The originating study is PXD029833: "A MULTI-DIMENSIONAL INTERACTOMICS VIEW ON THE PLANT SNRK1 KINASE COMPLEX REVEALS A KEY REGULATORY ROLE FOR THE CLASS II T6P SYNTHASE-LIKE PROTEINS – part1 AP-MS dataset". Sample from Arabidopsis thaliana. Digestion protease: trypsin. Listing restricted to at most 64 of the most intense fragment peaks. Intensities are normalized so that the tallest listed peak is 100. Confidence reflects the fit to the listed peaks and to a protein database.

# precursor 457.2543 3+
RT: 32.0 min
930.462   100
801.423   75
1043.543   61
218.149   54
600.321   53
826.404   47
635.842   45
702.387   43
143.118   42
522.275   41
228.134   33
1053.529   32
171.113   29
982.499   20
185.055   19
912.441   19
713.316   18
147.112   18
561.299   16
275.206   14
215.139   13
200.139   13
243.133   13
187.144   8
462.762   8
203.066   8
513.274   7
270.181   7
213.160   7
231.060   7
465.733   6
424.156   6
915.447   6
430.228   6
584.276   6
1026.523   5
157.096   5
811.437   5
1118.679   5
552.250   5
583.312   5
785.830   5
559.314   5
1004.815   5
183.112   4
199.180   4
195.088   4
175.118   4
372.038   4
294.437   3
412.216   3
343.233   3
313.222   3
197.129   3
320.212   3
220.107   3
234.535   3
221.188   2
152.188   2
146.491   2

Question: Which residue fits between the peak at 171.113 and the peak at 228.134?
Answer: gap=57.021; residue=glycine (G); residue mass=57.021

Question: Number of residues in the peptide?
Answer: It has 13 residues.

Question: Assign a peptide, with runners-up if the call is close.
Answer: VAGVLETNRPDAK (very strong)

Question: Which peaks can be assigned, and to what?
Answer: 930.462 (y8); 801.423 (y7); 1043.543 (y9); 218.149 (y2); 600.321 (y11^2+); 635.842 (y12^2+); 143.118 (a2); 522.275 (y9^2+); 228.134 (b3); 171.113 (b2); 912.441 (y8-H2O); 147.112 (y1); 215.139 (int(LE-CO)); 200.139 (a3); 243.133 (int(LE)); 513.274 (y9-H2O^2+); 270.181 (int(GVL)); 213.160 (int(VL)); 465.733 (y8^2+); 430.228 (y4); 1026.523 (y9-NH3); 157.096 (int(GV)); 412.216 (y4-H2O)

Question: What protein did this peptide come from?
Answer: 26S proteasome non-ATPase regulatory subunit 6 homolog (RPN7, Q93Y35), residues 348 to 360.

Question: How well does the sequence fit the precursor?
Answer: The calculated m/z is 457.2527, so the error is +3.6 ppm.